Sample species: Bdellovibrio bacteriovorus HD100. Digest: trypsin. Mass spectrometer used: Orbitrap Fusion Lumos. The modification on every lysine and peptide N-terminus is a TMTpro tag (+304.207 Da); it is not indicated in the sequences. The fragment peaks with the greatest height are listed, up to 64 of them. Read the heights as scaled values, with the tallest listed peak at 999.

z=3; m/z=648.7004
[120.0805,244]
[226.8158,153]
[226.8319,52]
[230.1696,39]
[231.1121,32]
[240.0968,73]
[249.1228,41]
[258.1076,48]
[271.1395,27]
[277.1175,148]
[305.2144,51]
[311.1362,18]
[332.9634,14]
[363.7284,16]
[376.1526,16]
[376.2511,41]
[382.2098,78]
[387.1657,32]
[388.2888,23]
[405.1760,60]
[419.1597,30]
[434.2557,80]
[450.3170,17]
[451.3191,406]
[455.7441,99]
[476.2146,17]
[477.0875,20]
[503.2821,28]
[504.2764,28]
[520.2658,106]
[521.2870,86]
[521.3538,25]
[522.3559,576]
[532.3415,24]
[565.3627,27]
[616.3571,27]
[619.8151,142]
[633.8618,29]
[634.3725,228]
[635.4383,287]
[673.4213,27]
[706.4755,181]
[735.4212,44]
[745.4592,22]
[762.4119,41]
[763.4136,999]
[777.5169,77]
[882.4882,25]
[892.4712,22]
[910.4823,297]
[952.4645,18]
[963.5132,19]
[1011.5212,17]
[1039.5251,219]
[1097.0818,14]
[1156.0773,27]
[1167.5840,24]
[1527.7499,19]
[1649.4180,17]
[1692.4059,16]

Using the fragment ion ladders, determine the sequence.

Precursor neutral mass is 1943.079 Da (m/z 648.7004, charge state 3+).

From the C-terminus, the y series, with water plus one proton (19.018) as its origin:
y1 451.3191: +432.3013 = K(+304.21)
y2 522.3559: +71.0368 = A
y3 635.4383: +113.0824 = L/I
y4 706.4755: +71.0372 = A
y5 777.5169: +71.0414 = A
Spacing between the final y ion and MH+: 1166.57 = a gap of unknown composition

From a start of one proton (1.007), the b ions read from the N-terminal end:
b1 434.2557: +433.2484 = E with the terminal +304.21
b2 521.2870: +87.0313 = S
b3 634.3725: +113.0855 = L/I
b4 763.4136: +129.0411 = E
b5 910.4823: +147.0687 = F
b6 1039.5251: +129.0428 = E
b7 1167.5840: +128.0589 = Q

ESLEFEQAALAK is the matched peptide, and its calculated mass is 1943.086 Da. These steps cannot tell L from I.

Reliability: 99%
What each peak is: F immonium (120.0805), internal EQ-18 (240.0968), internal EF-28 (249.1228), internal EQ (258.1076), internal QAA (271.1395), internal EF (277.1175), cleaved tag (305.2144), internal FEQ-18 (387.1657), internal FEQ (405.1760), b(1) (434.2557), y(1) (451.3191), internal FEQA (476.2146), b(2)-18 (503.2821), b(2) (521.2870), y(2) (522.3559), b(3)-18 (616.3571), b(3) (634.3725), y(3) (635.4383), y(4) (706.4755), a(4) (735.4212), b(4) (763.4136), y(5) (777.5169), a(5) (882.4882), b(5)-18 (892.4712), b(5) (910.4823), b(6) (1039.5251), b(7) (1167.5840)